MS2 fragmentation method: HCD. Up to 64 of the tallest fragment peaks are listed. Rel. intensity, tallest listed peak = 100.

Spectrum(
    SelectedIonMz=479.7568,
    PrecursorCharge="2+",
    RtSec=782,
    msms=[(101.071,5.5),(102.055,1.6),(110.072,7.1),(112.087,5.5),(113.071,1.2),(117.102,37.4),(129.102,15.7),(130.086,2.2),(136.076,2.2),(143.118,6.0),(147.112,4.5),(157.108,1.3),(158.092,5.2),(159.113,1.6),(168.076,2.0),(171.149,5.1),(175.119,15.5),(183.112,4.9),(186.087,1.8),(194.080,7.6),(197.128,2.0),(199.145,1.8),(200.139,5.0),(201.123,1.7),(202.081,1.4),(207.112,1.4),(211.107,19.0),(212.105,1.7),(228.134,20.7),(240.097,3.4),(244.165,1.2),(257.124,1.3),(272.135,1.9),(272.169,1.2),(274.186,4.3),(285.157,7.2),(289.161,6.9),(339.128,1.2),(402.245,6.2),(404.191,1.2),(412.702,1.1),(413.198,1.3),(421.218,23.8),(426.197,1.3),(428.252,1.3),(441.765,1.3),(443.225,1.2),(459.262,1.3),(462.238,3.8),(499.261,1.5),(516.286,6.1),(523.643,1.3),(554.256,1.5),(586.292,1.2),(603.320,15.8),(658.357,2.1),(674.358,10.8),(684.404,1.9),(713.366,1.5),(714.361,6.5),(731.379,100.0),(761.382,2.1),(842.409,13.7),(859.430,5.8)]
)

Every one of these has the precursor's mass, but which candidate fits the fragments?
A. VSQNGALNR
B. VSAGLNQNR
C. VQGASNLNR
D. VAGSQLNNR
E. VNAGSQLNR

VQGASNLNR, listed as C. b and y ions that find a matching peak: 4 for A, 4 for B, 11 for C, 7 for D and 6 for E.

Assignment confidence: confident, 99%
Marked peaks:
ion	m/z
immonium Q	101.071
immonium R-17	112.087
y1-18	157.108
y1-17	158.092
y1	175.119
int. QG	186.087
a2	200.139
int. SN	202.081
b2-17	211.107
b2	228.134
int. QGA	257.124
y2-17	272.135
b3	285.157
y2	289.161
y3	402.245
y8-18(2+)	421.218
b5-17	426.197
b5	443.225
y4-17	499.261
y4	516.286
y5-17	586.292
y5	603.320
y6	674.358
y7-18	713.366
y7	731.379
y8-17	842.409
y8	859.430